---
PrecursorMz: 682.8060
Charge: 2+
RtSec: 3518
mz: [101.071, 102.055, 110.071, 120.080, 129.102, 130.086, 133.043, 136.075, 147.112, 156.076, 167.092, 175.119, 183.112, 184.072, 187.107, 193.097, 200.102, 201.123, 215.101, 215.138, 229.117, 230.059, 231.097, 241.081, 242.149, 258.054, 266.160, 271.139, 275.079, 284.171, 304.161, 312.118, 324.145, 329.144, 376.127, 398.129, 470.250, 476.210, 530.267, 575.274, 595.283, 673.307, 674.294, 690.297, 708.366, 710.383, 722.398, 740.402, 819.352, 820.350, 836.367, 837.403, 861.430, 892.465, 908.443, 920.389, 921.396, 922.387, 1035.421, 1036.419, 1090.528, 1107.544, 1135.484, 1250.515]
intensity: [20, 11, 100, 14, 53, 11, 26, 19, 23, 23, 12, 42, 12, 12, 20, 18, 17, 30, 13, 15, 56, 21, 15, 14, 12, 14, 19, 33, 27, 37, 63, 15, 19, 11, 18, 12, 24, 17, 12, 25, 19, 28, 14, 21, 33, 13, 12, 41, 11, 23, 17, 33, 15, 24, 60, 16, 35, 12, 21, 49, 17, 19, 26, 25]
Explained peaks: [(147.112, "y1 +K"), (284.171, "y2 +H"), (470.250, "y3 +W"), (861.430, "y6 +DYI"), (1090.528, "y8 +TQ"), (275.079, "b2 +C[+57.0215]N"), (376.127, "b3 +T"), (129.102, "y1-H2O"), (130.086, "y1-NH3"), (266.160, "y2-H2O"), (258.054, "b2-NH3"), (133.043, "a1"), (674.294, "precursor-NH3^2"), (101.071, "Imm-Q"), (110.071, "Imm-H"), (136.075, "Imm-Y")]
Match: C[+57.0215]NTQDYIWHK [0.99]
Mods: carbamidomethylation on C1
Molecular formula: C60H85N17O18S
Precursor mass error: -0.3 ppm
Source protein: Chondroitin sulfate proteoglycan 5 (Cspg5, Q71M36)
Species: Mus musculus
Precursor neutral mass: 1363.597 Da
Residues whose order the peaks leave open: C1-N2, D5-I7
Likely also present: EEAQAEIEQYR, charge 2, m/z 683.32; its peaks: y1 175.119, y4 595.283, y5 708.366, y6 837.403, y7 908.443, y9 1107.544

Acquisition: Species sampled: Mus musculus. Protease for the digest: trypsin. Fragmentation by HCD; spectra measured on Q Exactive Plus.